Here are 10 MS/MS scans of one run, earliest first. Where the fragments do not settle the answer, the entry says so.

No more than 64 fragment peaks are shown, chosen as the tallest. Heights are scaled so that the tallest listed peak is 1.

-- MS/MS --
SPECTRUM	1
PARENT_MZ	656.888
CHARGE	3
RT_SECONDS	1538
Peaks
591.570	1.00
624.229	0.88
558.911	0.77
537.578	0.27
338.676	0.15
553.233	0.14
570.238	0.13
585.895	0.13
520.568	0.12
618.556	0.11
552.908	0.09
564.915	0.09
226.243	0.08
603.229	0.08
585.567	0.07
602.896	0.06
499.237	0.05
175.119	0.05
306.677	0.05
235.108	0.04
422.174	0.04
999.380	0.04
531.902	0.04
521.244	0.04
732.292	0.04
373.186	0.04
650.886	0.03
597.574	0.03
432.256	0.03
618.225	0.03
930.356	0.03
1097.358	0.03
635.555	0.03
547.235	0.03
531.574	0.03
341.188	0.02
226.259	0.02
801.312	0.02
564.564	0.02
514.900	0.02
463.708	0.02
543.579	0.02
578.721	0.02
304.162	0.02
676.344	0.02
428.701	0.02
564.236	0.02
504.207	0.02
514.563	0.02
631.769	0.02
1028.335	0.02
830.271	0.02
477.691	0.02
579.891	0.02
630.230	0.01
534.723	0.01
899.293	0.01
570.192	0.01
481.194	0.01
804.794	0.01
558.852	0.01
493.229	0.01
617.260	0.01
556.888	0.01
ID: DFS(+79.97)REDS(+79.97)ES(+79.97)PM(+15.99)KER, strong, 95%
Theoretical neutral mass: 1967.6411 Da
Identified fragments:
175.12	y(1)+
304.16	y(2)+
432.26	y(3)+
676.34	y(5)+
338.68	y(5)++
422.17	y(6)++
570.19	y(8)++
830.27	b(6)+
306.68	y(5)-CH4SO++
373.19	y(6)-H3PO4++
477.69	y(7)-H2O++
578.72	y(9)-H3PO4++
804.79	y(12)-H3PO4++
732.29	b(6)-H3PO4+
899.29	b(7)-H3PO4+
1028.34	b(8)-H3PO4+
235.11	a(2)+
624.23	parent-H3PO4+++
635.56	parent-CH4SO+++
650.89	parent-H2O+++

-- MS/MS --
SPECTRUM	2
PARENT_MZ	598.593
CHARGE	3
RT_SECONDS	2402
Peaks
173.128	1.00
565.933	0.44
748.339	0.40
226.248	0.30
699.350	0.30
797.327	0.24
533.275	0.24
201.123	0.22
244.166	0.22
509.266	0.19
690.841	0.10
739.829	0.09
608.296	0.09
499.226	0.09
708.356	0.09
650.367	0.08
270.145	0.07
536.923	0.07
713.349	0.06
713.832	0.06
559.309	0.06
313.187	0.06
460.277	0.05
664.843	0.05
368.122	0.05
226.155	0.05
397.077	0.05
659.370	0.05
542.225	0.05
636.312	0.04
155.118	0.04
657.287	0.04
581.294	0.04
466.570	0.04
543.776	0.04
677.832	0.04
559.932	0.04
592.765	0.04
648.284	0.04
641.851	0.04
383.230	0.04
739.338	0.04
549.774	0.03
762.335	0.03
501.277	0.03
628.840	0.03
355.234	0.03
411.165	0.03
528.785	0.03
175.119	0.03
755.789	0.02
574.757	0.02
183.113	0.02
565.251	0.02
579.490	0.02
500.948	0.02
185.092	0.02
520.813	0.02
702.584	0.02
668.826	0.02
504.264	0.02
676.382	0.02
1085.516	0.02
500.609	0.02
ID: SIS(+79.97)IES(+79.97)PRQPKS(+79.97)PK, very strong, 99%
Theoretical neutral mass: 1792.7563 Da
Identified fragments:
244.17	y(2)+
411.17	y(3)+
636.31	y(5)+
509.27	y(8)++
592.77	y(9)++
657.29	y(10)++
713.83	y(11)++
797.33	y(12)++
201.12	b(2)+
368.12	b(3)+
226.16	y(2)-H2O+
313.19	y(3)-H3PO4+
460.28	y(8)-H3PO4++
543.78	y(9)-H3PO4++
608.30	y(10)-H3PO4++
648.28	y(10)-H2O++
664.84	y(11)-H3PO4++
748.34	y(12)-H3PO4++
183.11	b(2)-H2O+
270.15	b(3)-H3PO4+
383.23	b(4)-H3PO4+
173.13	a(2)+
565.93	parent-H3PO4+++

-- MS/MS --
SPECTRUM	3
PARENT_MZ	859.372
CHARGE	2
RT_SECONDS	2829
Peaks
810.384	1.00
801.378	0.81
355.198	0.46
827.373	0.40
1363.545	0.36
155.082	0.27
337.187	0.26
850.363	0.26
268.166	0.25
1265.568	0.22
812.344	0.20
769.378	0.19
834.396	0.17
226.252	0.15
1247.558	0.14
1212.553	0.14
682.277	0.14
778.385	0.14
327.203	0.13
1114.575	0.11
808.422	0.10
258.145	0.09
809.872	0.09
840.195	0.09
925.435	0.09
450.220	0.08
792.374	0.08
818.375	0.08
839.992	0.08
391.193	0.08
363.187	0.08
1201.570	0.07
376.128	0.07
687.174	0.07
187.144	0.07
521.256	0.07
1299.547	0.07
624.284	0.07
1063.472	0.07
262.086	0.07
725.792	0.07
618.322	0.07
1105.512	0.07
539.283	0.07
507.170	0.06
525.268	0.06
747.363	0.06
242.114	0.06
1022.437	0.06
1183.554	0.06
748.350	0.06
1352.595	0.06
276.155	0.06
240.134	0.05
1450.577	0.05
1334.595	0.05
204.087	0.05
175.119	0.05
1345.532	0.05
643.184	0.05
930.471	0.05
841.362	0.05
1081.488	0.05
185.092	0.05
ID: PGLSPSS(+79.97)SIGSM(+15.99)ASSEK, weak, 55%; else PGLSPSSS(+79.97)IGSM(+15.99)ASSEK, weak, 45%
Identified fragments under the best match:
276.16	y(2)+
363.19	y(3)+
450.22	y(4)+
521.26	y(5)+
812.34	y(8)+
925.44	y(9)+
1363.55	y(13)+
682.28	y(13)++
1450.58	y(14)+
725.79	y(14)++
155.08	b(2)+
268.17	b(3)+
355.20	b(4)+
539.28	b(6)+
258.15	y(2)-H2O+
748.35	y(8)-CH4SO+
1081.49	y(11)-H3PO4+
1265.57	y(13)-H3PO4+
1299.55	y(13)-CH4SO+
1345.53	y(13)-H2O+
1352.60	y(14)-H3PO4+
337.19	b(4)-H2O+
808.42	b(9)-H3PO4+
327.20	a(4)+
810.38	parent-H3PO4++
827.37	parent-CH4SO++
850.36	parent-H2O++
185.09	internal-SP

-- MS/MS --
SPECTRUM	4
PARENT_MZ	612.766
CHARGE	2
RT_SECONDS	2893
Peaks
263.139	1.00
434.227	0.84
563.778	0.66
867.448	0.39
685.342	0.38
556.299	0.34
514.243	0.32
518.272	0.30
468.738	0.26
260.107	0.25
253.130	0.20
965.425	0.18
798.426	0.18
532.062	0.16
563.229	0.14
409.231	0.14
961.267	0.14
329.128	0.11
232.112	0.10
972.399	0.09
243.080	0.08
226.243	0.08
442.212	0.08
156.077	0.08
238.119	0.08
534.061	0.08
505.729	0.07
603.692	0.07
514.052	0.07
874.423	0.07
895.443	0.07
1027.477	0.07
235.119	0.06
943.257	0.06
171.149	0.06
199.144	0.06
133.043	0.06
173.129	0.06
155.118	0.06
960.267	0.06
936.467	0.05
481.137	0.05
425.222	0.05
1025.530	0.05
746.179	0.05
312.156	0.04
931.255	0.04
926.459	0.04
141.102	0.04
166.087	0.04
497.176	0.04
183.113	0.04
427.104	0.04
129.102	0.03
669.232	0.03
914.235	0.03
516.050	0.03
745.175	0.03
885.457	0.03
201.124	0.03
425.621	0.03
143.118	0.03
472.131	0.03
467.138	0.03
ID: VC(+57.02)S(+79.97)LEFRPH, very strong, 99%
Theoretical neutral mass: 1223.5158 Da | Specificity: one end was not made by the enzyme
Identified fragments:
156.08	y(1)+
253.13	y(2)+
409.23	y(3)+
556.30	y(4)+
685.34	y(5)+
798.43	y(6)+
965.43	y(7)+
563.23	y(8)++
260.11	b(2)+
427.10	b(3)+
669.23	b(5)+
972.40	b(7)+
235.12	y(2)-H2O+
867.45	y(7)-H3PO4+
434.23	y(7)-H3PO4++
1027.48	y(8)-H3PO4+
514.24	y(8)-H3PO4++
329.13	b(3)-H3PO4+
442.21	b(4)-H3PO4+
874.42	b(7)-H3PO4+
232.11	a(2)+
563.78	parent-H3PO4++
133.04	C(cam) immonium

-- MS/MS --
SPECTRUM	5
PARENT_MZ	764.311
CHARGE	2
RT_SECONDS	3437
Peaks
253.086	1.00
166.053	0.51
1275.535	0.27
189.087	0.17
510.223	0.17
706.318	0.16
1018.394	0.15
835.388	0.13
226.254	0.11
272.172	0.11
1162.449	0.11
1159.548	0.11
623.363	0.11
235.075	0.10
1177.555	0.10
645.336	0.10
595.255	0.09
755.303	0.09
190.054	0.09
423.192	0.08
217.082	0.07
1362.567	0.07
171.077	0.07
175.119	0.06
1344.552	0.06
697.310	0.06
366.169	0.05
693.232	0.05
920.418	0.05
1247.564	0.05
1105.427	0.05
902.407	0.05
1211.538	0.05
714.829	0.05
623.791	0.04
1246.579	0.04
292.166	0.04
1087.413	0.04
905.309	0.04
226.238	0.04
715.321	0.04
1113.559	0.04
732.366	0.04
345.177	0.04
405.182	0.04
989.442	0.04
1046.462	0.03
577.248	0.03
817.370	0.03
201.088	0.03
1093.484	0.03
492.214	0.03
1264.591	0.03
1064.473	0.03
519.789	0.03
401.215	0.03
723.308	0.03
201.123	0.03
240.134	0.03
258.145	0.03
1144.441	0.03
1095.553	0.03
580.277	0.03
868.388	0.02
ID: no peptide assigned

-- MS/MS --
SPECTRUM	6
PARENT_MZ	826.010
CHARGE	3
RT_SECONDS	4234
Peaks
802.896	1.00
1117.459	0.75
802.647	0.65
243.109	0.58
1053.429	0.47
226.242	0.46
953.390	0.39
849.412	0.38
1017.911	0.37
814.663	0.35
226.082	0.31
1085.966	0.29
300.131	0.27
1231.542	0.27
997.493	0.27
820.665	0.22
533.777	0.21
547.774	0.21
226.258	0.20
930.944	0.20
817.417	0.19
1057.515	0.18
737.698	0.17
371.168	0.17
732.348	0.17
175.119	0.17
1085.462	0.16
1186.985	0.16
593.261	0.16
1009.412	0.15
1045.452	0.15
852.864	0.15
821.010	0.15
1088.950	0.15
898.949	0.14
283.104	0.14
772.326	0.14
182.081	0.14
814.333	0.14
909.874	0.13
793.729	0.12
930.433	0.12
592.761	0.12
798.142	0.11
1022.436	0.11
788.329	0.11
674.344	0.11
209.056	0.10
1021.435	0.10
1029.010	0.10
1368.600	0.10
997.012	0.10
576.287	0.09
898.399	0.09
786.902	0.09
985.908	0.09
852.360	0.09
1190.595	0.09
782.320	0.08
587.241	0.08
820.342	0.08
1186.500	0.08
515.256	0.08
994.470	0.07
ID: NQGAAESDSM(+15.99)THWDTTFW(+3.99)SER, moderate, 80%; else something else, very weak, 20%
Identified fragments:
175.12	y(1)+
930.43	y(7)+
1045.45	y(8)+
1231.54	y(9)+
1368.60	y(10)+
852.36	y(13)++
909.87	y(14)++
953.39	y(15)++
1017.91	y(16)++
1053.43	y(17)++
1088.95	y(18)++
1117.46	y(19)++
243.11	b(2)+
300.13	b(3)+
371.17	b(4)+
985.91	y(16)-CH4SO++
1021.44	y(17)-CH4SO++
1085.46	y(19)-CH4SO++
226.08	b(2)-NH3+
283.10	b(3)-NH3+
852.86	y(13)++ isotope
1085.97	y(19)-CH4SO++ isotope

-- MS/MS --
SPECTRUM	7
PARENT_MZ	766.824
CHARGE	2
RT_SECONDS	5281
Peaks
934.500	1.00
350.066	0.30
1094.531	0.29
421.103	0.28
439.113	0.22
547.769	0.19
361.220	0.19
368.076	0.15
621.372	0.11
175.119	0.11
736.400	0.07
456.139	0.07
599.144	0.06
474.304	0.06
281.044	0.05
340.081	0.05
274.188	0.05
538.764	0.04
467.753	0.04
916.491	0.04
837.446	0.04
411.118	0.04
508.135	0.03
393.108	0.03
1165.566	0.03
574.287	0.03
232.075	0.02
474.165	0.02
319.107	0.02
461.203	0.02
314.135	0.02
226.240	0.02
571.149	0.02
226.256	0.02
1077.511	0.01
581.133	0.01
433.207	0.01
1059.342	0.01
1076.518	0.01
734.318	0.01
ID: C(+47.98)ESAC(+57.02)PTDFLSVR, strong, 85%; else something else, very weak, 15%
Theoretical neutral mass: 1531.6283 Da
Identified fragments:
175.12	y(1)+
274.19	y(2)+
361.22	y(3)+
474.30	y(4)+
621.37	y(5)+
736.40	y(6)+
837.45	y(7)+
934.50	y(8)+
467.75	y(8)++
1094.53	y(9)+
547.77	y(9)++
1165.57	y(10)+
281.04	b(2)+
368.08	b(3)+
439.11	b(4)+
599.14	b(5)+
1059.34	b(9)+
916.49	y(8)-H2O+
1076.52	y(9)-H2O+
1077.51	y(9)-NH3+
538.76	y(9)-H2O++
574.29	y(10)-H2O++
350.07	b(3)-H2O+
421.10	b(4)-H2O+
581.13	b(5)-H2O+
340.08	a(3)+
411.12	a(4)+
571.15	a(5)+
232.08	internal-AC(+57.02)
314.14	internal-PTD
319.11	internal-SAC(+57.02)
461.20	internal-PTDF
474.17	internal-C(+57.02)PTD

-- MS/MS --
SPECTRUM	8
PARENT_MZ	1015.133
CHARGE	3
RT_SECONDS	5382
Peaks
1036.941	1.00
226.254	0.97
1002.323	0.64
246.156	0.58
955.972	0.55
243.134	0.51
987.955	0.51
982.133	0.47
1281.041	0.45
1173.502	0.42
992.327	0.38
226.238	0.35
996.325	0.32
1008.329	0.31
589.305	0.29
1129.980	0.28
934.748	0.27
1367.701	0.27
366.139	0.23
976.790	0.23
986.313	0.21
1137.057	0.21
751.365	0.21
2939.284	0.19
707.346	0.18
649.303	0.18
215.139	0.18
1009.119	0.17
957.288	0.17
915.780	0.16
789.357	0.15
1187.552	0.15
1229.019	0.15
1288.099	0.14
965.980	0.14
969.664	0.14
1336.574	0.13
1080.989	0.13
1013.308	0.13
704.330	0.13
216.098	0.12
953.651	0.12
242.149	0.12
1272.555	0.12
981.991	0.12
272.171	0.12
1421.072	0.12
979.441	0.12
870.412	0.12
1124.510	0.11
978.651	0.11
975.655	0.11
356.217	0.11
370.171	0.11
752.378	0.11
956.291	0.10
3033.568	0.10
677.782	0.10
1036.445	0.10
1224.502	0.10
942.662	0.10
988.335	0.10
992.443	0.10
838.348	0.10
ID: S(+79.97)NSVTNSPHQPPHPDPSSLIYPFGSSGR selected as M+1, weak, 50%; else something else, weak, 50%
Identified fragments:
707.35	y(7)+
870.41	y(8)+
1367.70	y(13)+
955.97	y(18)++
1137.06	y(21)++
1288.10	y(24)++
838.35	b(15)++
370.17	b(4)-H3PO4+
789.36	b(15)-H3PO4++
982.13	parent-H3PO4+++
1009.12	parent-NH3+++

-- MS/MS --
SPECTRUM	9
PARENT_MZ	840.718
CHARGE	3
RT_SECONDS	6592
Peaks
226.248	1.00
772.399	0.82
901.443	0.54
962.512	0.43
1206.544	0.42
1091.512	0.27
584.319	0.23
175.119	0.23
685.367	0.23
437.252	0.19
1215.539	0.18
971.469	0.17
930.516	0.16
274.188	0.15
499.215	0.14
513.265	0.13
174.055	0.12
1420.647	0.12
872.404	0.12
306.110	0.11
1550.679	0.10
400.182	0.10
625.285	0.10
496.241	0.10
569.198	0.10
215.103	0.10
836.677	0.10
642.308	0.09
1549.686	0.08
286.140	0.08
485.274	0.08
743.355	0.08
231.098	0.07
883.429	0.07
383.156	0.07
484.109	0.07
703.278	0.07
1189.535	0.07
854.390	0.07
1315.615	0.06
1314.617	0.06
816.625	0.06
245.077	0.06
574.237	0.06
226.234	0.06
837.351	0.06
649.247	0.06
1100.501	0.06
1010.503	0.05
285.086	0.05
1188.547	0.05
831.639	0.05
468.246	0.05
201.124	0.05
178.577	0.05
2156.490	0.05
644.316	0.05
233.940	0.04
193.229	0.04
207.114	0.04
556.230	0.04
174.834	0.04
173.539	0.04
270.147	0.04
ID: GLDNLETEVEDVDW(+3.99)ESTFYVR, strong, 90%
Theoretical neutral mass: 2519.1340 Da
Identified fragments:
175.12	y(1)+
274.19	y(2)+
437.25	y(3)+
584.32	y(4)+
685.37	y(5)+
772.40	y(6)+
901.44	y(7)+
1091.51	y(8)+
1206.54	y(9)+
1420.65	y(11)+
1549.69	y(12)+
286.14	b(3)+
400.18	b(4)+
513.27	b(5)+
642.31	b(6)+
743.36	b(7)+
872.40	b(8)+
971.47	b(9)+
1100.50	b(10)+
1215.54	b(11)+
1314.62	b(12)+
883.43	y(7)-H2O+
383.16	b(4)-NH3+
496.24	b(5)-NH3+
625.29	b(6)-NH3+
854.39	b(8)-H2O+
485.27	a(5)+
215.10	internal-DV
231.10	internal-ET
245.08	internal-ED
306.11	internal-DW(+3.99)
1315.62	b(12)+ isotope
1550.68	y(12)+ isotope

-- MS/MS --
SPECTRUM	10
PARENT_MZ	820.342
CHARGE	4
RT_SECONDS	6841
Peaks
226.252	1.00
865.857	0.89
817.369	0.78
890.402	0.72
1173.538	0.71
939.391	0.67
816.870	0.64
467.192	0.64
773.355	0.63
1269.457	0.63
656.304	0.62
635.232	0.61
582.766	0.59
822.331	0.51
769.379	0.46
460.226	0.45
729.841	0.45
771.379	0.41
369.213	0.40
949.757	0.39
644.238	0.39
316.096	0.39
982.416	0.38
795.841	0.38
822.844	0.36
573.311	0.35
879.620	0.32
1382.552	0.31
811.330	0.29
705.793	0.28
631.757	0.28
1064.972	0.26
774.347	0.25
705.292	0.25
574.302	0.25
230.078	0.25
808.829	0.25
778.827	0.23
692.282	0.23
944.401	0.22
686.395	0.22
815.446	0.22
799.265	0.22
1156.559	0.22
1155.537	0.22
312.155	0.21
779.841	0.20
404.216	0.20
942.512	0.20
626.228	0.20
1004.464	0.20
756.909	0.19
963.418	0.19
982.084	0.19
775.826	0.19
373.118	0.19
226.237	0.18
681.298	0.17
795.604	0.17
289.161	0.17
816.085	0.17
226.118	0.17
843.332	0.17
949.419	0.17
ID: EGM(+15.99)GGGGGGHDPFDIFSSFFGSGGHPFGS(+79.97)HSR selected as M+1, weak, 55%; else EGM(+15.99)GGGGGGHDPFDIFSSFFGSGGHPFGSHS(+79.97)R selected as M+1, very weak, 30%; else something else, very weak, 15%
Identified fragments under the best match:
631.76	y(12)++
705.29	y(13)++
778.83	y(14)++
865.86	y(16)++
939.39	y(17)++
982.08	y(29)+++
644.24	b(14)++
769.38	y(7)-H3PO4+
582.77	y(12)-H3PO4++
656.30	y(13)-H3PO4++
729.84	y(14)-H3PO4++
773.36	y(15)-H3PO4++
816.87	y(16)-H3PO4++
890.40	y(17)-H3PO4++
1004.46	y(19)-H3PO4++
316.10	b(3)-H2O+
373.12	b(4)-H2O+
1269.46	b(14)-H2O+
635.23	b(14)-H2O++
1382.55	b(15)-H2O+
808.83	b(17)-H2O++
705.79	y(13)++ isotope
817.37	y(16)-H3PO4++ isotope
982.42	y(29)+++ isotope

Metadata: Species of origin: Arabidopsis thaliana. Sample conditions: strain: Col-0; genotype: wild type; material: shoot; treatment: abscisic acid (ABA); dose: 50 µM; time: 90 min; extract: phosphopeptide enrichment (HAMMOC). The digestion used trypsin. How were the spectra acquired? On Q Exactive, using HCD.